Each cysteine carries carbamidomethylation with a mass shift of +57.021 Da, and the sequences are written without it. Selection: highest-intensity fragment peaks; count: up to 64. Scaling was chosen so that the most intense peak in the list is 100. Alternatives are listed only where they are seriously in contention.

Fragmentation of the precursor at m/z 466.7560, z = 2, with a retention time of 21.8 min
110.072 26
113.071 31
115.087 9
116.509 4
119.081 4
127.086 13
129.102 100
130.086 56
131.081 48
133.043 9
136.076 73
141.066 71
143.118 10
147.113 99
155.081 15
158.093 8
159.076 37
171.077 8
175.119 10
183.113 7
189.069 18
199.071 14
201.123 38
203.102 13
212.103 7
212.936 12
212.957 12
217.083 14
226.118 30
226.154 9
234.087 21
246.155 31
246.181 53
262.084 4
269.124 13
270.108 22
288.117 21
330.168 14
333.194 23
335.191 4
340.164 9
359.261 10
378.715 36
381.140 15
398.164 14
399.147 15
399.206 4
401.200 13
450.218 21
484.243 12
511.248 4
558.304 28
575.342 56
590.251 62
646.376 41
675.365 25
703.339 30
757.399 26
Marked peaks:
| m/z | ion |
|---|---|
| 147.113 | y1 |
| 246.181 | y2 |
| 359.261 | y3 |
| 575.342 | y5 |
| 646.376 | y6 |
| 159.076 | b2 |
| 129.102 | y1-18 |
| 130.086 | y1-17 |
| 378.715 | y7-18^2 |
| 141.066 | b2-18 |
| 269.124 | b3-18 |
| 270.108 | b3-17 |
| 340.164 | b4-18 |
| 131.081 | a2 |
| 199.071 | int(SE-18) |
| 217.083 | int(SE) |
| 288.117 | int(ASE) |
| 330.168 | int(SEI) |
| 401.200 | int(ASEI) |
Suggested sequence: GTQASEIVK, 99%
Theoretical neutral mass: 931.4975 Da
Bonds covered: 6 of 8
From protein: Adenylate kinase (adk, P65201)
Protein positions: 14-22
Organism: Staphylococcus aureus
Neutral mass: 931.497 Da
Residues the ladder does not order: G1-T2, S5-E6

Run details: Protein digestion was performed with trypsin. Measured on Q Exactive HF.